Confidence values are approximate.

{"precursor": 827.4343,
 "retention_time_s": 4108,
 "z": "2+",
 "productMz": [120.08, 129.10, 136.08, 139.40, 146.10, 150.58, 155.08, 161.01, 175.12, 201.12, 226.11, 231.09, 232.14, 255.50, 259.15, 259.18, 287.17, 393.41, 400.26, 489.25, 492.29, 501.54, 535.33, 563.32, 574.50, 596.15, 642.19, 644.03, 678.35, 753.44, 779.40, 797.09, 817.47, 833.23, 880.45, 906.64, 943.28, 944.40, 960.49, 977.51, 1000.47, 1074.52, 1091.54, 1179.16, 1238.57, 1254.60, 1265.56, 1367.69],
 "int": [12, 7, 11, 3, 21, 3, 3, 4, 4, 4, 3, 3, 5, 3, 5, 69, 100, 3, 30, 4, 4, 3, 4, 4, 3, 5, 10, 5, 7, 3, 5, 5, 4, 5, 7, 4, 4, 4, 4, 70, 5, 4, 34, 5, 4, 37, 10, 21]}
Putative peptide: [Delta:H(2)C(2)]-LFIYNPTTGEFLGR
P(correct): 85%
Lower-ranked matches: another sequence or form - 15%
Mods: an acetaldehyde adduct on the N-terminus | Error: -1.3 ppm | Share of listed intensity explained: 76% | Measured neutral mass: 1652.854 Da | Stretches of unproven order: L1-F2, G9-E10, F11-L12
Peak identities: b2 at 287.17, y9 at 977.51, a2 at 259.18, y11 at 1254.60, y10 at 1091.54, b3 at 400.26, y12 at 1367.69, imm(F) at 120.08, imm(Y) at 136.08, y6 at 678.35, y8 at 880.45, y2 at 232.14, y7 at 779.40, a4 at 535.33, y9-NH3 at 960.49, y4 at 492.29, y10-NH3 at 1074.52, b4 at 563.32, y1 at 175.12, y9++ at 489.25

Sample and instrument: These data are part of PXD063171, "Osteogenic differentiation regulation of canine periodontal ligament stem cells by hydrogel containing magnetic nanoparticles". Sample from Canis lupus lupus. The sample: material: periodontal ligament stem cells. The sample was digested using trypsin. MS used: Q Exactive.